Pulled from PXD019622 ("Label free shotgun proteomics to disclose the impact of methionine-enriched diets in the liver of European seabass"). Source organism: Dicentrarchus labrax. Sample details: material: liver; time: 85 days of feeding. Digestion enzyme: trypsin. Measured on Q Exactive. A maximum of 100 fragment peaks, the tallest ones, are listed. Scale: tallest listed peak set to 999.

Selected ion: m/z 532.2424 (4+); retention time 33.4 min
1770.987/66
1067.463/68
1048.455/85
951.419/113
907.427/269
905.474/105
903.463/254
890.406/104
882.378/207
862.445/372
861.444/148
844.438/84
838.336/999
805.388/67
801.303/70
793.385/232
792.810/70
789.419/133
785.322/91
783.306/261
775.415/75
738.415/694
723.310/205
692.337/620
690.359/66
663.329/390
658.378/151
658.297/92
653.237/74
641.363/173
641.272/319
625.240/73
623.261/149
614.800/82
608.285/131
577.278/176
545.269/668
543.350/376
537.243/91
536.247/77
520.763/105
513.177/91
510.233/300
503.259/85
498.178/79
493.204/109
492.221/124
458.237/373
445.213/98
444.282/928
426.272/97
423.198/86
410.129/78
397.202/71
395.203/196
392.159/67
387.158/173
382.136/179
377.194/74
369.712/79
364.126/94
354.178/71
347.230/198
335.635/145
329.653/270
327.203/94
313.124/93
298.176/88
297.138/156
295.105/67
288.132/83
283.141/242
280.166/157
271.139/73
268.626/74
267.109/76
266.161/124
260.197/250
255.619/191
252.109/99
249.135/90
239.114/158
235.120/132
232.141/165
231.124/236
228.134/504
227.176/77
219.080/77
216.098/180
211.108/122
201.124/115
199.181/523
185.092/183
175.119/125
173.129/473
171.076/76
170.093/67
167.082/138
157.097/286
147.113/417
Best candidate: KHEDMC[Carbamidomethyl]PSTHNMDVPSIK
Posterior probability: 99%
Other contenders: none
Elemental formula: C87H140N26O30S3; Mass error: +0.7 ppm; Bond coverage: 15 of 17; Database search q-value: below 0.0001
Identified fragments:
y4 444.282
y1 147.113
y12^2 663.329
y5 543.350
b5 641.272
b4 510.233
y8 903.463
y2 260.197
y3 347.230
b3 395.203
b4^2 255.619
int. HED 382.136
int. PSI-H2O 280.166
y6 658.378
b5-H2O 623.261
y7 789.419
b2 266.161
b4-H2O 492.221
y9^2 520.763
y4-H2O 426.272
int. HED-H2O 364.126
int. PSTHN 537.243
int. HEDM 513.177
b2-NH3 249.135
int. PSI 298.176
int. PSTH 423.198
y11^2 614.800
int. HNMD 498.178
b3-H2O 377.194
b6 801.303
Probably mixed in: LIDDTNMSR (2+, m/z 532.76): y1 175.119, b2 227.176, y5 608.285, y6 723.310, y7 838.336, y8 951.419